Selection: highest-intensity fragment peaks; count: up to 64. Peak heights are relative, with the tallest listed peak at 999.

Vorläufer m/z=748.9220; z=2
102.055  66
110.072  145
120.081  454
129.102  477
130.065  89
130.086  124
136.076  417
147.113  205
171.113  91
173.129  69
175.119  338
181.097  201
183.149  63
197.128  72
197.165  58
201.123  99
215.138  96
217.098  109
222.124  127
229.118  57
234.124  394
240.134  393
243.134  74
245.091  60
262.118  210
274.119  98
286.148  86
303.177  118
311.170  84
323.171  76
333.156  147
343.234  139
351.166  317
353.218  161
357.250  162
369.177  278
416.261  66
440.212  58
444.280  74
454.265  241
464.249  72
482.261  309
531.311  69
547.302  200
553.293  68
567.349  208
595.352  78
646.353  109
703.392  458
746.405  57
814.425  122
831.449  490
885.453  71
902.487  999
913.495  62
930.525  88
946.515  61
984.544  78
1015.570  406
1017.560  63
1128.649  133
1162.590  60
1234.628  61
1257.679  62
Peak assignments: 175.119 = y1; 303.177 = y2; 416.261 = y3; 547.302 = y4; 703.392 = y6; 831.449 = y7; 902.487 = y8; 1015.570 = y9; 1128.649 = y10; 240.134 = b2; 369.177 = b3; 482.261 = b4; 286.148 = y2-NH3; 814.425 = y7-NH3; 885.453 = y8-NH3; 222.124 = b2-H2O; 351.166 = b3-H2O; 464.249 = b4-H2O; 454.265 = a4; 215.138 = internal-EL-CO; 243.134 = internal-EL; 102.055 = imm(E)
ID: [-17.0265]-QKELLAQGVMIQR (prob. 90%)
Modifications: cyclisation to pyroglutamate on the N-terminus; Precursor mass error: +7.6 ppm; Share of listed intensity explained: 50%; Bonds covered: 10 of 12; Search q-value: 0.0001; From protein: Eukaryotic translation initiation factor 3 subunit C (nip-1, Q7SBD4); Protein positions: 582-594; Protein's organism: Neurospora crassa; Neutral mass: 1495.829 Da; Order taken from the database: Q1-K2, G8-V9

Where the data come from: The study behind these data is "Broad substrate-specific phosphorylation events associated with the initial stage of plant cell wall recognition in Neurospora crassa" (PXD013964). Biological source: Neurospora crassa. Sample details: strain: FGSC 2489; genotype: wild type; medium: Vogel's salts, pre-grown on 2% sucrose; treatment: glucomannodextrins; dose: 2 mM; time: 2 minute. Cleavage enzyme: trypsin. The instrument used was Q Exactive.